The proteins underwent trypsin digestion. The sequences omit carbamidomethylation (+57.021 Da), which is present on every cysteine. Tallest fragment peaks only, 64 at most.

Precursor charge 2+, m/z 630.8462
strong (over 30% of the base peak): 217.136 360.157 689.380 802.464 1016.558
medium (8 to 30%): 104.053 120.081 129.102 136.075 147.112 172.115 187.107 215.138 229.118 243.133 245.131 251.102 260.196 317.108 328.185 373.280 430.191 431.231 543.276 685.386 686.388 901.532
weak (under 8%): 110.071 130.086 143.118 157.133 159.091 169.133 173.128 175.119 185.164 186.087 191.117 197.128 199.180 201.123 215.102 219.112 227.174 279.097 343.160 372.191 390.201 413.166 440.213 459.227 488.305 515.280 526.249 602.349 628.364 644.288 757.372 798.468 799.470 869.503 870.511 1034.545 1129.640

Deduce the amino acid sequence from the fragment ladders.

The neutral mass calculated from the precursor m/z 630.8462 and charge 2+ is 1259.678 Da.

Take water plus a proton (19.018) as the start and read the y series from the C-terminus:
y1 147.112: +128.094 = K
y2 260.196: +113.084 = L/I
y3 373.280: +113.084 = L/I
y4 488.305: +115.025 = D
y5 602.349: +114.044 = N
y6 689.380: +87.031 = S
y7 802.464: +113.084 = L/I
y8 901.532: +99.068 = V
y9 1016.558: +115.026 = D
y10 1129.640: +113.082 = L/I
End of the y ladder to MH+: 131.05 = M

b ladder as read from the N-terminus, with a proton (1.007) as the base:
b2 245.131: +244.124 = possibly F + P, or L/I + M
b3 360.157: +115.026 = D
b4 459.227: +99.070 = V

The peptide matched here is MLDVISNDLLK; its mass is calculated as 1259.680 Da. Note that the steps do not separate L from I.

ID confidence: 99%
Interpreted peaks:
104.053 imm. M
129.102 y1-18
130.086 y1-17
147.112 y1
173.128 int IS-28
187.107 int DV-28
199.180 int LL-28
201.123 int IS
215.102 int DV
217.136 a2
227.174 int LL
229.118 int LD
245.131 b2
260.196 y2
317.108 int SND
328.185 int LDV
343.160 int NDL
360.157 b3
373.280 y3
430.191 int ISND
431.231 a4
459.227 b4
488.305 y4
602.349 y5
689.380 y6
802.464 y7
901.532 y8
1016.558 y9
1129.640 y10